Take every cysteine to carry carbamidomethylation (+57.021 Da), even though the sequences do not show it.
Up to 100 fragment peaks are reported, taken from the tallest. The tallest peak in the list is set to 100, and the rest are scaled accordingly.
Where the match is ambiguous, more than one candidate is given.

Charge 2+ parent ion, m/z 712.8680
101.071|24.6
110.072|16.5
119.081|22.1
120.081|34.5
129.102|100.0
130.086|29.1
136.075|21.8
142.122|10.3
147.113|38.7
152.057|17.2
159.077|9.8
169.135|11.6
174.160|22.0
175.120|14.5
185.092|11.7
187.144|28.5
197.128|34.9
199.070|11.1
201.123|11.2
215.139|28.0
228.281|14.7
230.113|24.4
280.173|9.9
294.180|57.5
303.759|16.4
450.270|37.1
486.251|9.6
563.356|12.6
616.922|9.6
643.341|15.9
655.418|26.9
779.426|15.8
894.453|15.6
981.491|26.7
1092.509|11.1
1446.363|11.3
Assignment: ITTQSDSELGVFK - 99%
Modified residues: none
Elemental formula: C62H101N15O23
Calculated mass: 1423.7195 Da
Precursor mass error: +1.4 ppm
Intensity explained: 64%
Neutral mass: 1423.721 Da
Order taken from the database: I1-T2, T3-Q4, S7-E8, G10-V11
Peak annotations:
147.113: y1
294.180: y2
450.270: y4
563.356: y5
779.426: y7
894.453: y8
981.491: y9
215.139: b2
129.102: y1-H2O
130.086: y1-NH3
1092.509: y10-NH3
197.128: b2-H2O
187.144: a2
230.113: int(TQ)
101.071: Imm-Q
120.081: Imm-F

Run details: Taxonomy: Drosophila melanogaster. The study asks how Drosophila Neuroligin 2 (DNlg2) controls F-actin assembly at the neuromuscular junction. Mass spectrometry was used to find DNlg2-interacting proteins. One experiment used GFP-Trap pull-down of EGFP-tagged DNlg2 against a GFP-only control. The other used GST pull-downs of the extracellular and intracellular DNlg2 fragments incubated with adult fly head lysate. Cleavage enzyme: trypsin. Spectra from Q Exactive, fragmentation method HCD.